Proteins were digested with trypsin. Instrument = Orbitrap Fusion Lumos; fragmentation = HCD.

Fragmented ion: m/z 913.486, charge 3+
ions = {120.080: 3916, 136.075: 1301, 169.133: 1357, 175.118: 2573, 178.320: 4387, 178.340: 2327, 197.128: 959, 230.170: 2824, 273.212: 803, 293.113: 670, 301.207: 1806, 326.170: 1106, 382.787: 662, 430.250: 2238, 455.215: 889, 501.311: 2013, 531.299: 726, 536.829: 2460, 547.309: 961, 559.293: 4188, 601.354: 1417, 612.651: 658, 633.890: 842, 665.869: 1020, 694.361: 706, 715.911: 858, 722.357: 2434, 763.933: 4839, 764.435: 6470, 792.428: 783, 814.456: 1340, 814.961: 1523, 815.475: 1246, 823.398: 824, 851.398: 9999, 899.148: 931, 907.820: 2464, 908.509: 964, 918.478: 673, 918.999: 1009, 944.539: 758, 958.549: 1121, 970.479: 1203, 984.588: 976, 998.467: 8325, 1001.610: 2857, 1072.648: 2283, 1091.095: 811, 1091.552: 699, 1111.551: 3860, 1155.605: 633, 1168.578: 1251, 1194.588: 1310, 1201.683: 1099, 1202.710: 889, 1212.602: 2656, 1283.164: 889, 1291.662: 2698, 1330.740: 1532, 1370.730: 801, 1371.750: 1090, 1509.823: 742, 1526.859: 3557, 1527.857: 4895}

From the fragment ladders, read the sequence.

The neutral mass calculated from the precursor m/z 913.486 and charge 3+ is 2737.436 Da.

y series, C-terminal residue first, counted from water plus a proton (19.018):
y1 175.118: +156.100 = R
y 547.309: +372.191 = an unassigned stretch
y 1001.610: +454.301 = a gap consistent with K(+229.16) + P
y 1072.648: +71.038 = A
y 1201.683: +129.035 = E
y 1330.740: +129.057 = E
y 1526.859: +196.119 = a gap consistent with P + V
Last y ion to MH+: 1211.58 = an unassigned stretch

b series, N-terminal residue first, counted from a proton (1.007):
b1 301.207: +300.200 = A with the terminal +229.16
b2 430.250: +129.043 = E
b3 559.293: +129.043 = E
b4 722.357: +163.064 = Y
b5 851.398: +129.041 = E
b6 998.467: +147.069 = F
b7 1111.551: +113.084 = L/I
b8 1212.602: +101.051 = T

Reading, N- to C-terminus: (tmt)-AEEYEFLT{196.119}EEA{454.301}{372.191}R (unresolved stretches are given as masses). Read L as L or I.

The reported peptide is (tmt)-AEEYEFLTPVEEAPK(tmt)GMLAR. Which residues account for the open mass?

Gap 196.119 -> PV (196.121)
Gap 454.301 -> PK(tmt) (454.311)
Gap 372.191 -> GMLA (372.183)
Peptide mass: 2737.440 Da (calculated).

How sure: very strong
Explained peaks:
175.118,y(1)
547.309,y(5)
1001.610,y(7)
501.311,y(7)++
1072.648,y(8)
536.829,y(8)++
1201.683,y(9)
601.354,y(9)++
1330.740,y(10)
665.869,y(10)++
1526.859,y(12)
763.933,y(12)++
814.456,y(13)++
944.539,y(15)++
301.207,b(1)
430.250,b(2)
559.293,b(3)
722.357,b(4)
851.398,b(5)
998.467,b(6)
1111.551,b(7)
1212.602,b(8)
984.588,y(7)-NH3
1509.823,y(12)-NH3
1194.588,b(8)-H2O
273.212,a(1)
531.299,a(3)
694.361,a(4)
970.479,a(6)
907.820,parent-NH3+++
169.133,int. PV-CO
197.128,int. PV
293.113,int. EY
326.170,int. PVE
455.215,int. PVEE
120.080,imm F
136.075,imm Y
230.170,intact tag
764.435,y(12)++ iso1
814.961,y(13)++ iso1
1527.857,y(12) iso1